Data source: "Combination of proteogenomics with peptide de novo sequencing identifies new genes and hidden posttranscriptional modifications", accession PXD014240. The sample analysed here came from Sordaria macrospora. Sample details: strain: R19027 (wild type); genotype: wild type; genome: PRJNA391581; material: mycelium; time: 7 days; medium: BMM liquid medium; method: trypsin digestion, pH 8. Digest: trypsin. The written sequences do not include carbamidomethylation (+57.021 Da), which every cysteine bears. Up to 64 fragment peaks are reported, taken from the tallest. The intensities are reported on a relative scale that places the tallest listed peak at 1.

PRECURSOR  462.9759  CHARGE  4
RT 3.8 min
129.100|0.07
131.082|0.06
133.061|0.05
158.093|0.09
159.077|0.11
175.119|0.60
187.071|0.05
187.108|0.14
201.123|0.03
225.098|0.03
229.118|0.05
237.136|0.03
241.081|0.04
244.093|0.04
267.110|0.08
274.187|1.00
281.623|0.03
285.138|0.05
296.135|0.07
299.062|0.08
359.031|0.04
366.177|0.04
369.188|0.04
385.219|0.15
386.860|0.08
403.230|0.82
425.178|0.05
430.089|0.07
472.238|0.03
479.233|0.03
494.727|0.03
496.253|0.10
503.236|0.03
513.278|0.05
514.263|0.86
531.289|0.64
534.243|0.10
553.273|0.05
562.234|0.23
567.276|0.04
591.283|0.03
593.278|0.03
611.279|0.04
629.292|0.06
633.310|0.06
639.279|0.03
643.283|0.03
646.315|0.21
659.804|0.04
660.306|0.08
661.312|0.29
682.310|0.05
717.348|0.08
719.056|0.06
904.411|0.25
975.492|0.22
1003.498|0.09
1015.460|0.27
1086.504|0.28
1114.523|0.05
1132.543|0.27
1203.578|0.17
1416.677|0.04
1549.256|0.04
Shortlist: {"ASHEHVKDVEADQEVR": "99%"}
Taxon: Sordaria macrospora; Specificity: one end was not made by the enzyme; Residues whose order the peaks leave open: A1-S2, K7-V9
Labelled peaks: 131.082 -> a2, 158.093 -> y1-NH3, 159.077 -> b2, 175.119 -> y1, 187.071 -> int AD, 201.123 -> int VE-CO, 225.098 -> int SH, 229.118 -> int VE, 237.136 -> int HV, 244.093 -> int DQ, 267.110 -> int HE, 274.187 -> y2, 281.623 -> b5²⁺, 296.135 -> b3, 366.177 -> int EHV, 385.219 -> y3-H2O, 403.230 -> y3, 425.178 -> b4, 472.238 -> int KDVE, 503.236 -> int HEHV, 513.278 -> y4-H2O, 514.263 -> y4-NH3, 531.289 -> y4, 534.243 -> a5, 562.234 -> b5, 629.292 -> y5-NH3, 633.310 -> a6, 646.315 -> y5, 659.804 -> b12²⁺, 661.312 -> b6, 717.348 -> y6, 1003.498 -> b9, 1114.523 -> b10-H2O, 1132.543 -> b10, 1203.578 -> b11